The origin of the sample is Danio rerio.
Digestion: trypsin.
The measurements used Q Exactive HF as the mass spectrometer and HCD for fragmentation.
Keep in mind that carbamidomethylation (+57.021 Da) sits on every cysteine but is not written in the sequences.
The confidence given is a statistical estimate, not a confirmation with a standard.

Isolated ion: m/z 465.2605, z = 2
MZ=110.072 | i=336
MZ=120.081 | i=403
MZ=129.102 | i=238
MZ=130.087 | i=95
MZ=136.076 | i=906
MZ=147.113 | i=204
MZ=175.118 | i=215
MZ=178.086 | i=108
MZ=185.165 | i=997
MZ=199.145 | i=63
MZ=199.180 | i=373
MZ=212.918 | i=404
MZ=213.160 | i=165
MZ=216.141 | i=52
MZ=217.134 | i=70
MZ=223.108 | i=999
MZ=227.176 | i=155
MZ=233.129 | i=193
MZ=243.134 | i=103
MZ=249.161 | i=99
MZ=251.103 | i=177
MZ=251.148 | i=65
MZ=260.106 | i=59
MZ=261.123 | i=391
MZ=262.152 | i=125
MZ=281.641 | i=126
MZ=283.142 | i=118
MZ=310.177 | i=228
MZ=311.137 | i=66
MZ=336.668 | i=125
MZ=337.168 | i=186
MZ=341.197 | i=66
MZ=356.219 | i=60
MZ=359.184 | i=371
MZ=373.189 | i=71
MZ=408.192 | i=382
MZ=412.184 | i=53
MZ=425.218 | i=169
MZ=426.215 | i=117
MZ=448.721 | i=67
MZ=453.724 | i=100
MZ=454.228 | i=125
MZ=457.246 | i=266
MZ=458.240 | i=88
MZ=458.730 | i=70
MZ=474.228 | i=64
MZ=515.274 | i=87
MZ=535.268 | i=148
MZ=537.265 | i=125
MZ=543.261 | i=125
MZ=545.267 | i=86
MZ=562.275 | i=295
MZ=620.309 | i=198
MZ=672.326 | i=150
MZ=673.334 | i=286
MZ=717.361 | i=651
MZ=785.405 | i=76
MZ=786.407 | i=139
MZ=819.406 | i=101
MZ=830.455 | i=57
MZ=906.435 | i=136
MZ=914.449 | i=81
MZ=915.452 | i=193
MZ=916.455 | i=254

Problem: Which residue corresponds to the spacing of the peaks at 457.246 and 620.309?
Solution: For a gap of 163.063, the match is tyrosine (Y), with residue mass 163.063.

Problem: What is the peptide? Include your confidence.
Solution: VIPYFYK, probability 99%

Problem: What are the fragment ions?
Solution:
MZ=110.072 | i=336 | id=unassigned
MZ=120.081 | i=403 | id=Imm-F
MZ=129.102 | i=238 | id=y1-H2O
MZ=130.087 | i=95 | id=y1-NH3
MZ=136.076 | i=906 | id=Imm-Y
MZ=147.113 | i=204 | id=y1
MZ=175.118 | i=215 | id=unassigned
MZ=178.086 | i=108 | id=unassigned
MZ=185.165 | i=997 | id=a2
MZ=199.145 | i=63 | id=unassigned
MZ=199.180 | i=373 | id=unassigned
MZ=212.918 | i=404 | id=unassigned
MZ=213.160 | i=165 | id=b2
MZ=216.141 | i=52 | id=unassigned
MZ=217.134 | i=70 | id=unassigned
MZ=223.108 | i=999 | id=unassigned
MZ=227.176 | i=155 | id=unassigned
MZ=233.129 | i=193 | id=unassigned
MZ=243.134 | i=103 | id=unassigned
MZ=249.161 | i=99 | id=unassigned
MZ=251.103 | i=177 | id=unassigned
MZ=251.148 | i=65 | id=unassigned
MZ=260.106 | i=59 | id=unassigned
MZ=261.123 | i=391 | id=unassigned
MZ=262.152 | i=125 | id=unassigned
MZ=281.641 | i=126 | id=unassigned
MZ=283.142 | i=118 | id=unassigned
MZ=310.177 | i=228 | id=y2
MZ=311.137 | i=66 | id=unassigned
MZ=336.668 | i=125 | id=unassigned
MZ=337.168 | i=186 | id=unassigned
MZ=341.197 | i=66 | id=unassigned
MZ=356.219 | i=60 | id=unassigned
MZ=359.184 | i=371 | id=y5^2
MZ=373.189 | i=71 | id=unassigned
MZ=408.192 | i=382 | id=internal PYF
MZ=412.184 | i=53 | id=unassigned
MZ=425.218 | i=169 | id=unassigned
MZ=426.215 | i=117 | id=unassigned
MZ=448.721 | i=67 | id=unassigned
MZ=453.724 | i=100 | id=unassigned
MZ=454.228 | i=125 | id=unassigned
MZ=457.246 | i=266 | id=y3
MZ=458.240 | i=88 | id=unassigned
MZ=458.730 | i=70 | id=unassigned
MZ=474.228 | i=64 | id=unassigned
MZ=515.274 | i=87 | id=unassigned
MZ=535.268 | i=148 | id=unassigned
MZ=537.265 | i=125 | id=unassigned
MZ=543.261 | i=125 | id=unassigned
MZ=545.267 | i=86 | id=unassigned
MZ=562.275 | i=295 | id=unassigned
MZ=620.309 | i=198 | id=y4
MZ=672.326 | i=150 | id=unassigned
MZ=673.334 | i=286 | id=unassigned
MZ=717.361 | i=651 | id=y5
MZ=785.405 | i=76 | id=unassigned
MZ=786.407 | i=139 | id=unassigned
MZ=819.406 | i=101 | id=unassigned
MZ=830.455 | i=57 | id=unassigned
MZ=906.435 | i=136 | id=unassigned
MZ=914.449 | i=81 | id=unassigned
MZ=915.452 | i=193 | id=unassigned
MZ=916.455 | i=254 | id=unassigned
Probable second peptide in the scan: SYLIEIHCISR, charge 3, m/z 464.24; its peaks: y1 175.118, b2 251.103, y2 262.152, y4 535.268, y5 672.326, y6 785.405, y7 914.449